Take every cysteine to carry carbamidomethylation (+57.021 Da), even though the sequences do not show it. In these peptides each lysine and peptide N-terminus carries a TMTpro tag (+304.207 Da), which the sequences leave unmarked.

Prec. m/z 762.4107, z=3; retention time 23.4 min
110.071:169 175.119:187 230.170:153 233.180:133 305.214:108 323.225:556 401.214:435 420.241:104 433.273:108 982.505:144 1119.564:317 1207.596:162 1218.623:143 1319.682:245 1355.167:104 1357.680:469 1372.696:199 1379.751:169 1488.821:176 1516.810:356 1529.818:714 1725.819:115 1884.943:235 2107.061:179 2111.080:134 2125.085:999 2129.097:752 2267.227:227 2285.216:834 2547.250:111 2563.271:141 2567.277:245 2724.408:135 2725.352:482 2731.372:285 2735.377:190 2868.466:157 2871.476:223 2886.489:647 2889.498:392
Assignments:
420.241 → b1+
2285.216 → prec+
110.071 → immonium H
305.214 → intact tag
Possible peptides:
1. DQSHKENEEEK, 60%
Observed mass: 2284.210 Da

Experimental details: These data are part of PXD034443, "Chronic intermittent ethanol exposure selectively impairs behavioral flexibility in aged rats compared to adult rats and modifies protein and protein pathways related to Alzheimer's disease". Sample: Rattus norvegicus. The sample: material: hippocampus; time: aged (70 weeks old at start); tmt mix: ethanol gavage and water gavage rats; fraction: 16. The proteins had been digested by trypsin. The mass spectrometer used for acquisition was Q Exactive HF.